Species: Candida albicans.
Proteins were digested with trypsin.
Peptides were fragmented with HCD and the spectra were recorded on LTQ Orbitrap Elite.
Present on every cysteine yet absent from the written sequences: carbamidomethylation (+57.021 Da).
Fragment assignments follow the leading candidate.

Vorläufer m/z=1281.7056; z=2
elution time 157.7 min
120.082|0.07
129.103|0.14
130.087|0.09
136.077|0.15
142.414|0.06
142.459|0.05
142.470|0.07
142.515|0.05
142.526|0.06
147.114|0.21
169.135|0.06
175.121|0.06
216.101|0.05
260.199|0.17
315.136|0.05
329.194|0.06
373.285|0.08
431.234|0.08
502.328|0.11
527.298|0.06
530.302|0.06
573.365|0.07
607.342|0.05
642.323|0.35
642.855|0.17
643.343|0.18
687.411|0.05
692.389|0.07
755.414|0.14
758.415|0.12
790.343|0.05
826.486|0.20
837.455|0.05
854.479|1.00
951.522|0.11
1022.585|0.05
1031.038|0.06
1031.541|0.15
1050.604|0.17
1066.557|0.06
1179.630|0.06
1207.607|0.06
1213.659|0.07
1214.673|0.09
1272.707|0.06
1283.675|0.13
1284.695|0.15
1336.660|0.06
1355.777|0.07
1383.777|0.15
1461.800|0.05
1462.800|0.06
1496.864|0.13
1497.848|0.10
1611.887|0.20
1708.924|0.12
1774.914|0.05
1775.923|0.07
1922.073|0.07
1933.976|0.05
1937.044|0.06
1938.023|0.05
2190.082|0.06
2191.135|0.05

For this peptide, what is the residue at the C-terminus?
Residue: lysine (K).

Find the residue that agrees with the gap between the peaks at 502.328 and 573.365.
Taking the difference yields 71.037, in agreement with alanine (A), residue mass 71.037.

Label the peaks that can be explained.
129.103 y(1)-H2O, 130.087 y(1)-NH3, 136.077 Imm-Y, 147.114 y(1), 216.101 internal TN, 260.199 y(2), 373.285 y(3), 431.234 internal PVYA, 502.328 y(4), 527.298 b(4), 530.302 internal PVYAV, 573.365 y(5), 642.323 b(5), 642.855 b(11)(2+), 687.411 y(6), 692.389 b(12)(2+), 755.414 b(6), 826.486 a(7), 837.455 b(7)-NH3, 854.479 b(7), 951.522 b(8), 1031.038 b(18)(2+), 1050.604 b(9), 1066.557 y(9), 1179.630 y(10), 1213.659 b(10), 1272.707 parent-H2O(2+), 1284.695 b(11), 1355.777 a(12), 1383.777 b(12), 1496.864 b(13), 1611.887 b(14), 1708.924 y(15)

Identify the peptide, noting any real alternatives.
RQIEDLVPVYAVLDYTNAEIIK
Probability: 0.99

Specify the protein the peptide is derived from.
Acetolactate synthase regulatory subunit (ILV6, A0A1D8PLB7), residues 134 to 155.

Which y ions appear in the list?
y1, y2, y3, y4, y5, y6, y9, y10 and y15.